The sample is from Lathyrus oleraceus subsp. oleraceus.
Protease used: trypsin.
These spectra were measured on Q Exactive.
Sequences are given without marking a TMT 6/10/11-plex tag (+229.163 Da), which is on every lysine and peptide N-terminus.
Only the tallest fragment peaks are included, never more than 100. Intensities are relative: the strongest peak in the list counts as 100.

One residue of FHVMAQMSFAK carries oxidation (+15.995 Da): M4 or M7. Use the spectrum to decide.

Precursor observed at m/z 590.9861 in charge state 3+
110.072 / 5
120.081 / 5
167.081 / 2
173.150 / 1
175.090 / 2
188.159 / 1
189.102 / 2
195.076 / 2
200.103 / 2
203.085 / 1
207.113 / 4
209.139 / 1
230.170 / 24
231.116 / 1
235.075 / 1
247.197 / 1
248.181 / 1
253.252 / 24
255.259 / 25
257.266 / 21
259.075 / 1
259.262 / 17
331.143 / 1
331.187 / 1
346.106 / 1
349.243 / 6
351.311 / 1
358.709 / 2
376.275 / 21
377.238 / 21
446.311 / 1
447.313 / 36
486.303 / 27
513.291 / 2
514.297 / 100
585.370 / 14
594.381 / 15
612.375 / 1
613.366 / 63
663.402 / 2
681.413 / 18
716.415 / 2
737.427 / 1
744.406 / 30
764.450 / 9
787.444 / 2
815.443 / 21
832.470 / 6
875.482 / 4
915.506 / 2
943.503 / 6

The modification is placed on M7, which gives FHVMAQM(+15.99)SFAK. b4+ at 744.406, b5+ at 815.443 and b6+ at 943.503 can be matched with the modification on M7, but not with it on M4.

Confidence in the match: 0.99
Peak assignments:
110.07  Imm-H
120.08  Imm-F
175.09  int. MA-CO
200.10  int. AQ
203.09  int. MA
230.17  whole tag
231.12  int. VM
235.08  int. M(+15.99)S
331.14  int. MAQ
349.24  a1+
376.28  y1+
377.24  b1+
447.31  y2+
486.30  a2+
514.30  b2+
585.37  a3+
594.38  y3+
613.37  b3+
663.40  y4-H2O+
681.41  y4+
716.42  a4+
744.41  b4+
764.45  y5-CH4SO+
787.44  a5+
815.44  b5+
915.51  a6+
943.50  b6+